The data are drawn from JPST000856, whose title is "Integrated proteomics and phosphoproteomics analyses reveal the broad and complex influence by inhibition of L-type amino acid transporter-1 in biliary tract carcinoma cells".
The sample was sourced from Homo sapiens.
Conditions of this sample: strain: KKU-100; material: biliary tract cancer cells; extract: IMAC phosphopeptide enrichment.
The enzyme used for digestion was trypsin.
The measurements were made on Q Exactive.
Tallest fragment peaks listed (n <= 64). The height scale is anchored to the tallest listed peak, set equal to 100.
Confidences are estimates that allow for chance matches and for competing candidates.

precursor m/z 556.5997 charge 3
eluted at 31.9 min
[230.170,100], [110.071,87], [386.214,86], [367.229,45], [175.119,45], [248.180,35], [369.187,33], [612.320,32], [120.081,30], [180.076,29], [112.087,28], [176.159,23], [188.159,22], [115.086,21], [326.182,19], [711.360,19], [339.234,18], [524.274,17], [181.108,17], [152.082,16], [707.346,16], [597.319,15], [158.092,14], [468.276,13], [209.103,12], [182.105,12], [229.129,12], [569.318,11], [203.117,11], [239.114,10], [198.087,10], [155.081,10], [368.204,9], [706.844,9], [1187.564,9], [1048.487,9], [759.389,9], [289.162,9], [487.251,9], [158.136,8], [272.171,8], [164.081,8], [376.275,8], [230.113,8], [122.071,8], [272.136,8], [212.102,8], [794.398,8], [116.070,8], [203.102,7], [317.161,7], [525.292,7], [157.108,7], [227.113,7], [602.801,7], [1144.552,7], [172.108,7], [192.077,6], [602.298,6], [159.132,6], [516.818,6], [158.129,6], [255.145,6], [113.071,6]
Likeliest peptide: (tmt)-HTENT(ph)FSRPGGR
Confidence: high, 95%
Elemental formula: C64[13C]4H108N22[15N]O24P
Monoisotopic mass: 1666.7780 Da
Explained intensity: 61%
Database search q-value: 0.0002
Protein match: Caldesmon (CALD1, Q05682)
Protein positions: 505-516
Taxon: Homo sapiens
Precursor neutral mass: 1666.777 Da
Peaks accounted for: 110.071 (imm H), 112.087 (imm R-NH3), 120.081 (imm F), 155.081 (PG internal), 157.108 (y1-H2O), 158.092 (y1-NH3), 175.119 (y1), 212.102 (PGG internal), 230.170 (intact tag), 272.136 (y3-NH3), 289.162 (y3), 339.234 (a1), 367.229 (b1), 368.204 (y4-H2O), 369.187 (y4-NH3), 386.214 (y4), 468.276 (b2), 487.251 (y9-H3PO4++), 525.292 (y5-NH3), 569.318 (a3), 597.319 (b3), 602.298 (y11-H3PO4++), 602.801 (y11-H3PO4++ isotope), 612.320 (y6-NH3), 711.360 (b4), 759.389 (y7-NH3), 794.398 (b5-H3PO4)